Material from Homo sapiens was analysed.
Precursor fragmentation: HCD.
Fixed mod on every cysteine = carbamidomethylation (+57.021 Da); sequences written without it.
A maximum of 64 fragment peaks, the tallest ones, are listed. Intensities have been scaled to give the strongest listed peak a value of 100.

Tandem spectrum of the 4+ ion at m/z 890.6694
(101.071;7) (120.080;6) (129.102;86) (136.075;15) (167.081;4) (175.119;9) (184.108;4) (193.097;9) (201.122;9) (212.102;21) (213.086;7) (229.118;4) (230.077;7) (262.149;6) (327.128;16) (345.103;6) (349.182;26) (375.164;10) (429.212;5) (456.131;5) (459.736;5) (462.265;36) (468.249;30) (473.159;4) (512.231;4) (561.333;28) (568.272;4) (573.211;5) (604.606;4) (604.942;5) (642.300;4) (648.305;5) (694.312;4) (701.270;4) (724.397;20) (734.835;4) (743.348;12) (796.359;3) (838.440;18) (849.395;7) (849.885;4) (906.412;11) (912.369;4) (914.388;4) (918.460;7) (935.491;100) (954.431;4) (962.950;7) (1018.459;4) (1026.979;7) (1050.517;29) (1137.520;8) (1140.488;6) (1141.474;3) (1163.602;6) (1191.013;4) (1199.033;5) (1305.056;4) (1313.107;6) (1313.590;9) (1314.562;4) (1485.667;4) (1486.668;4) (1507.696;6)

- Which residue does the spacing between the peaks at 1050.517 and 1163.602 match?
  Observed 113.085, residue mass 113.084, matched to leucine or isoleucine (L/I).

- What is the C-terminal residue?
  Arginine, R.

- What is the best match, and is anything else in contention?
  GYKPSDEHKTDLNPDNLQGGDDLDPNYVLSSR (high)

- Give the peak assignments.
  101.071: imm. Q
136.075: imm. Y
175.119: y1
184.108: int(NP-CO)
193.097: a2
201.122: int(LS)
212.102: int(NP)
213.086: int(PD)
229.118: int(DL)
230.077: int(DN)
262.149: y2
327.128: int(NPD)
345.103: int(GGDD)
349.182: b3
375.164: int(PNY)
429.212: b4-NH3
459.736: y8-NH3²⁺
462.265: y4
468.249: y8²⁺
561.333: y5
568.272: int(PDNLQ)
604.606: b16³⁺
604.942: b16³⁺ 13C
642.300: b17³⁺
694.312: int(PSDEHK)
724.397: y6
734.835: b13-NH3²⁺
743.348: b13²⁺
838.440: y7
849.395: b15²⁺
906.412: b16²⁺
914.388: b8
918.460: y8-NH3
935.491: y8
954.431: b17-NH3²⁺
962.950: b17²⁺
1018.459: b18-NH3²⁺
1026.979: b18²⁺
1050.517: y9
1163.602: y10
1199.033: b22²⁺
1507.696: y14

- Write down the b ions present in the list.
  b3, b8, b13, b15, b16, b17, b18 and b22.

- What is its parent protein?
  Creatine kinase B-type (CKB, P12277), residues 99 to 130.

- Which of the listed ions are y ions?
  y1, y2, y4, y5, y6, y7, y8, y9, y10 and y14.

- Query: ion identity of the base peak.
  The ion at m/z 935.491 is y8, corresponding to the last 8 residues (PNYVLSSR), charge 1+.